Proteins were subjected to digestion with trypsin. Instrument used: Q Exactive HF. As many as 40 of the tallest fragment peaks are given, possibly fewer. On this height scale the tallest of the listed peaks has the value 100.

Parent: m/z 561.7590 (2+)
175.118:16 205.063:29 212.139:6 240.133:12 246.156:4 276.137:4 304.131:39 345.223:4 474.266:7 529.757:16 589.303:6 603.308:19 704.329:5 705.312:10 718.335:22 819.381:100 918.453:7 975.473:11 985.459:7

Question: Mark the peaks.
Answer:
175.12 → y1 +R
246.16 → y2 +A
345.22 → y3 +V
474.27 → y4 +E
603.31 → y5 +E
718.34 → y6 +D
819.38 → y7 +T
918.45 → y8 +V
975.47 → y9 +G
205.06 → b2 +M(+15.99)G
304.13 → b3 +V
240.13 → b3-CH4SO
276.14 → a3
529.76 → parent-CH4SO^2

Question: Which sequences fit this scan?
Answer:
1. M(+15.99)GVTDEEVAR (firm)